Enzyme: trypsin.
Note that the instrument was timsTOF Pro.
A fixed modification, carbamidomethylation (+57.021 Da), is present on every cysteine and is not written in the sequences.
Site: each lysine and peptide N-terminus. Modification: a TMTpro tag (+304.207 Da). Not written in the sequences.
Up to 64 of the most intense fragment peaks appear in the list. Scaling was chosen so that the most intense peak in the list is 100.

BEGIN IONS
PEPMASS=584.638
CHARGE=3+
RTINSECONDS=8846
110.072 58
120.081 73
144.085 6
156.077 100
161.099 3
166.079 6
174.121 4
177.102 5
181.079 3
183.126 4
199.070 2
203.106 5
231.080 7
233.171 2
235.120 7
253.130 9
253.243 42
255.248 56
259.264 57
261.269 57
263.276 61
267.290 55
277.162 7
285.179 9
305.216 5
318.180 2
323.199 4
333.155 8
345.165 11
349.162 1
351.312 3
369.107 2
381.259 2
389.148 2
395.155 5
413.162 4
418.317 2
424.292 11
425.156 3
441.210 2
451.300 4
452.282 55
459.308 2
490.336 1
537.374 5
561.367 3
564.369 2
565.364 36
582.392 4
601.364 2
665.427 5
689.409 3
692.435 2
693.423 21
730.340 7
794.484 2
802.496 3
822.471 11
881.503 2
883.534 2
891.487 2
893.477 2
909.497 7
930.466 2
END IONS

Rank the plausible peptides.
FIQESIFGICPH
Confidence: 0.99

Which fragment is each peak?
y1: 156.077
imm(F): 120.081
imm(H): 110.072
b1: 452.282
b2: 565.364
b3: 693.423
a1: 424.292
b4: 822.471
y2: 253.130
b5: 909.497
y2-18: 235.120
y6: 730.340
whole tag: 305.216
a2: 537.374
a3: 665.427
y3: 413.162
b5-18: 891.487
a5: 881.503
int. IFG: 318.180
y8: 930.466

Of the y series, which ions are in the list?
y1, y2, y3, y6 and y8.

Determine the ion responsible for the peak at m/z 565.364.
The peak at m/z 565.364 is assigned to b2, which represents the first 2 residues (FI), charge 1+.

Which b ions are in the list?
b1, b2, b3, b4 and b5.

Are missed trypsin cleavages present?
No missed sites.